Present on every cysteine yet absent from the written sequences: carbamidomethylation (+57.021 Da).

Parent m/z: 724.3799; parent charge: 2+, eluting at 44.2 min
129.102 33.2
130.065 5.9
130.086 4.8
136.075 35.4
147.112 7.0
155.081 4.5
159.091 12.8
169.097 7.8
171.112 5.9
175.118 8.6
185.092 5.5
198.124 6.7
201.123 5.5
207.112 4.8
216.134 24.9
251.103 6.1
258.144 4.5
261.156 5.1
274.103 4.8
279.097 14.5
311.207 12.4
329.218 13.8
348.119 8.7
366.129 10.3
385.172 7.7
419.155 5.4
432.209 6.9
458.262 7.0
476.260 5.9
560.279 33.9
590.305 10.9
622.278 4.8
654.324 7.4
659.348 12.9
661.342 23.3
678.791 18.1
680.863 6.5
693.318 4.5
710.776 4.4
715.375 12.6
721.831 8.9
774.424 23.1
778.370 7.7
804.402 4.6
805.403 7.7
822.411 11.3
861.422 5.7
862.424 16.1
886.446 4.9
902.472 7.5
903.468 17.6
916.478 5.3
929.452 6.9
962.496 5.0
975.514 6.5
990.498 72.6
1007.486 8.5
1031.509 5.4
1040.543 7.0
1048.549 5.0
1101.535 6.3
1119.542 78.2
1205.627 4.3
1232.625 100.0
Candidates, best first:
  SKLESELANFGPR (confidence 99%)
Chemical formula: C63H102N18O21
Cleavages seen: 10 of 12
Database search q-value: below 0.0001
Organism: Homo sapiens
Precursor neutral mass: 1446.745 Da
Order not fixed by the main ion series: F10-P12
Fragment assignments:
y_1	175.118
y_4	476.260
y_5	590.305
y_6	661.342
y_7	774.424
y_8	903.468
y_9	990.498
y_10	1119.542
y_11	1232.625
y_12(2+)	680.863
b_2	216.134
b_3	329.218
b_4	458.262
y_8-17	886.446
y_10-18	1101.535
b_2-18	198.124
b_3-18	311.207
prec-18(2+)	715.375
internal GP	155.081

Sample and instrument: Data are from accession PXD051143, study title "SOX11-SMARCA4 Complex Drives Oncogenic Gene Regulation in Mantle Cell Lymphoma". The sample under study is from Homo sapiens. Conditions of this sample: strain: JVM2; material: nuclear protein extract; genotype: BioID2-SOX11 fusion; treatment: doxycycline 0.1 ug/mL and biotin 50 uM; time: 24 h; extract: streptavidin pull-down of biotinylated proteins. The digest was prepared with trypsin. Data were collected with HCD fragmentation on Orbitrap Fusion Lumos.